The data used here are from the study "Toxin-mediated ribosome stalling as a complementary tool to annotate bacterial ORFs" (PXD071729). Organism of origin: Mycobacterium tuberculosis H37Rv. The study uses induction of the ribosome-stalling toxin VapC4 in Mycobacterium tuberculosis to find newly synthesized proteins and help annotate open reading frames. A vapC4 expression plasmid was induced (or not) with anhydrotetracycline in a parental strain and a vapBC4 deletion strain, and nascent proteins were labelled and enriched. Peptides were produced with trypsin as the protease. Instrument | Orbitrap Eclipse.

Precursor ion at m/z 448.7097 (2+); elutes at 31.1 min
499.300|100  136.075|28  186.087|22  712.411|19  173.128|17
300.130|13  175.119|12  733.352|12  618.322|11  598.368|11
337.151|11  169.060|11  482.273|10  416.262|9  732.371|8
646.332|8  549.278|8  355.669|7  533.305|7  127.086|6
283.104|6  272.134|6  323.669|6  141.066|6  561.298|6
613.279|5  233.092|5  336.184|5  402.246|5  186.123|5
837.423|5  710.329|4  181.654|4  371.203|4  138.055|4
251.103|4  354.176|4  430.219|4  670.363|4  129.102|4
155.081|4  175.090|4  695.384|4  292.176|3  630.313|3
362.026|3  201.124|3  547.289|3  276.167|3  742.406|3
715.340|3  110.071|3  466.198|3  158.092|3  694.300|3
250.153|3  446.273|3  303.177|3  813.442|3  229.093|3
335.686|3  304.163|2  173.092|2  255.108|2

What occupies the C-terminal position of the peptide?
R, arginine.

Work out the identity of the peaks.
175.119 [y1], 303.177 [y3], 416.262 [y4], 618.322 [y6], 733.352 [y7], 158.092 [y1-NH3], 715.340 [y7-H2O], 251.103 [a2], 136.075 [imm Y]

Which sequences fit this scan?
YDSDLGAR 0.99
Probable co-eluting peptide: ANNVPLNR [z=2] - 186.087 [b2], 300.130 [b3], 402.246 [y3], 499.300 [y4], 598.368 [y5], 712.411 [y6]